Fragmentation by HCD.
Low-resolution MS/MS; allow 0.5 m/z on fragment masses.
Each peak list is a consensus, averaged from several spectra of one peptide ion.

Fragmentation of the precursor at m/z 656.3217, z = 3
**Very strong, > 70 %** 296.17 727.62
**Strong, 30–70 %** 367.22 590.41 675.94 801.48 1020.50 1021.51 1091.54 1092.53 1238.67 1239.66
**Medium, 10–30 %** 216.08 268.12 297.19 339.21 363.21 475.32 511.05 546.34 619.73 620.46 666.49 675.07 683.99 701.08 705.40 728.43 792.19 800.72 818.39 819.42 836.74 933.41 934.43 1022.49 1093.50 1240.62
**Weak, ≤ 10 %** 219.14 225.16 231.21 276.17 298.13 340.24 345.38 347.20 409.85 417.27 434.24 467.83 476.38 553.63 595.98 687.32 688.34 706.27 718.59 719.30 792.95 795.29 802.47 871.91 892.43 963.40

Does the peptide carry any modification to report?
Affirmative: cyclisation to pyroglutamate on E1.

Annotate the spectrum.
225.16 is b2, 268.12 is a3, 296.17 is b3, 339.21 is a4, 367.22 is b4, 409.85 is y7++, 475.32 is y4, 476.38 is y4 isotope, 511.05 is y9++, 546.34 is y10++, 590.41 is y5, 619.73 is y11++ or y17+++, 675.07 is y12-H2O++, 683.99 is y12++, 687.32 is y6-H2O, 688.34 is y6-NH3, 705.40 is y6, 706.27 is y6 isotope, 718.59 is y13-H2O++, 727.62 is y13++, 800.72 is y14++, 818.39 is y7, 819.42 is y7 isotope, 836.74 is y15++, 871.91 is y16++, 933.41 is y8, 934.43 is y8 isotope, 1020.50 is y9, 1021.51 is y9 isotope, 1091.54 is y10, 1238.67 is y11, 1239.66 is y11 isotope

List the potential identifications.
1. E[Glu->pyro-Glu]LAAFSQFASDLDDATRK (99%)

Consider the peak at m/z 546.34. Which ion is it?
Identity of m/z 546.34: y10++ - the last 10 residues (ASDLDDATRK), charge 2+.

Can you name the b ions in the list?
b2, b3 and b4.